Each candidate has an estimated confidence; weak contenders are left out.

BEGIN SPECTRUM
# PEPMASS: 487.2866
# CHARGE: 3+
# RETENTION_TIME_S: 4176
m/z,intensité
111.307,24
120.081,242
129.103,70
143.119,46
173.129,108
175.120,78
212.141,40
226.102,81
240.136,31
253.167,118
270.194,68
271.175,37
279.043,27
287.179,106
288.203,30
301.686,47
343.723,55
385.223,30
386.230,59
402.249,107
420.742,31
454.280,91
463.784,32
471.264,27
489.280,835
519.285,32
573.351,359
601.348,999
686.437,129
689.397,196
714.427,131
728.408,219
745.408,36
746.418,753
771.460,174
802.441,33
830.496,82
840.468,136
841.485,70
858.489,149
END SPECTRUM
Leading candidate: IRPSFIGSISNLR
Probability correct: 99%
Chemical formula: C65H110N20O18; Calculated mass: 1458.8307 Da; Intensity explained: 88%; Bond coverage: 10 of 12; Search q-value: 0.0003; Protein match: Collagen alpha-1(VII) chain isoform X1 (COL7A1, A0ABM5FJS4); Position in protein: 760-772; Protein's organism: Pogona vitticeps; Order taken from the database: I1-R2, P3-S4
Peak identities: 120.081 immonium F | 175.120 y1 | 253.167 b2-NH3 | 270.194 b2 | 271.175 y2-NH3 | 288.203 y2 | 301.686 y5++ | 385.223 y3-NH3 | 386.230 b7++ | 402.249 y3 | 420.742 b8-H2O++ | 454.280 b4 | 471.264 y4-H2O | 489.280 y4 | 573.351 a5 | 601.348 b5 | 686.437 a6 | 689.397 y6 | 714.427 b6 | 728.408 y7-H2O | 746.418 y7 | 771.460 b7 | 830.496 a8 | 840.468 b8-H2O | 841.485 y8-H2O | 858.489 b8

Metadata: Species listed for the study: Anolis carolinensis and Pogona vitticeps. The sample: material: back skin. Digestion protease: trypsin. Mass spectrometer: Orbitrap Exploris 480. Fragmentation method: HCD.